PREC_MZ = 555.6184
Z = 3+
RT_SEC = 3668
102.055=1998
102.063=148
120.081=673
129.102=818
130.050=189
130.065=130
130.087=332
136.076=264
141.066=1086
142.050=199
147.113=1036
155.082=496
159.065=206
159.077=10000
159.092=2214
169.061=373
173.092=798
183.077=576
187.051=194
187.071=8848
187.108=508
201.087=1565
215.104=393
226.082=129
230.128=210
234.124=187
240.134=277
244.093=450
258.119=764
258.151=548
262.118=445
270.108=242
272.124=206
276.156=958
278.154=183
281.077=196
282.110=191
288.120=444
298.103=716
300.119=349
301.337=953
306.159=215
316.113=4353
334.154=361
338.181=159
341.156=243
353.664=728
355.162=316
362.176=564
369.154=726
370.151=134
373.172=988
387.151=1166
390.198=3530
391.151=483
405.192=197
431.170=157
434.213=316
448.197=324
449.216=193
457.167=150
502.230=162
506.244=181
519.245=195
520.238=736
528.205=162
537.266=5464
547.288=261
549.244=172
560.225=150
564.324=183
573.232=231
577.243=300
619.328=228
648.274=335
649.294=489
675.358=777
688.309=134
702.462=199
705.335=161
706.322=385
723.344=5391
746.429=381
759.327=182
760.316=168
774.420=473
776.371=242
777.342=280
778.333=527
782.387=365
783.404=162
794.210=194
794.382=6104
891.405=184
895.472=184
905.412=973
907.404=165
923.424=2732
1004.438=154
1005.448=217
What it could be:
#1 RYNLQVLEAEGNMK, probability 0.90
PTMs: none; Molecular formula: C71H117N21O23S; Intensity explained: 10%; Bond coverage: 9 of 13; Precursor neutral mass: 1663.833 Da; Stretches of unproven order: R1-N3, A9-E10, G11-N12
Interpreted peaks: {"y1": 147.113, "y2": 278.154, "y4": 449.216, "y6": 649.294, "y7": 778.333, "b3": 434.213, "b4": 547.288, "b5": 675.358, "b5²⁺": 338.181, "b6": 774.420, "y1-H2O": 129.102, "y1-NH3": 130.087, "y7-H2O": 760.316, "a6": 746.429, "imm. E": 102.055, "imm. Y": 136.076}
Probably co-isolated: DVIYLTEEK/2 at m/z 555.29, with b2 215.104, y2 276.156, y4 506.244, y5 619.328, y6 782.387, y7 895.472

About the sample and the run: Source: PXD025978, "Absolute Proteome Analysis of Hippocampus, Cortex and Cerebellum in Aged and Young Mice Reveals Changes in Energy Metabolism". Source organism: Mus musculus. Label-free total protein approach proteomics comparing young (1 month) and aged (22 month) mouse brains. Hippocampus, frontal cortex and cerebellum from five animals per age group were analysed to assess age-related changes in energy metabolism and neurotransmission proteins. Sample conditions: strain: C57BL/10J; extract: SDS lysate, MED FASP LysC and trypsin digest. The sample was digested using trypsin. The instrument was Q Exactive HF, and the fragmentation method was HCD.